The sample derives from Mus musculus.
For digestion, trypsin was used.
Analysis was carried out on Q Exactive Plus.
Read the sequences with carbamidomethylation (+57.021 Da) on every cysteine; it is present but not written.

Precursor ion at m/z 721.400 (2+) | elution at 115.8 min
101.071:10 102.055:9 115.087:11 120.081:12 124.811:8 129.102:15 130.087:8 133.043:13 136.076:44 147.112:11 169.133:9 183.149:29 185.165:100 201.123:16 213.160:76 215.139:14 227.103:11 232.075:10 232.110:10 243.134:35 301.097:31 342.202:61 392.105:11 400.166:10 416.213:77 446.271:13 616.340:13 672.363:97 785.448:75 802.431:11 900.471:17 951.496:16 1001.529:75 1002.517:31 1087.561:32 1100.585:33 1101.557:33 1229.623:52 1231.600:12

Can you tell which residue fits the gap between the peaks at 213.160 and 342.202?
Subtraction gives 129.042, which matches the residue mass of glutamate (E) (129.043).

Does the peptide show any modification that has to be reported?
No, none to report.

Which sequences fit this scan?
1. VLEVTDLPEGITR [0.99]

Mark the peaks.
102.06 -> E immonium, 185.17 -> a2, 201.12 -> internal VT, 213.16 -> b2, 215.14 -> internal IT, 227.10 -> internal PE, 243.13 -> internal LE, 342.20 -> b3, 446.27 -> y4, 672.36 -> y6, 785.45 -> y7, 900.47 -> y8, 1001.53 -> y9, 1100.59 -> y10, 1229.62 -> y11

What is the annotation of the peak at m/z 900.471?
At m/z 900.471: y8, corresponding to the last 8 residues (DLPEGITR), charge 1+.

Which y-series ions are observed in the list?
y4, y6, y7, y8, y9, y10 and y11.

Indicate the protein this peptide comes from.
R3H domain-containing protein 2 (R3hdm2, Q80TM6), residues 936 to 948.

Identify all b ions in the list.
b2 and b3.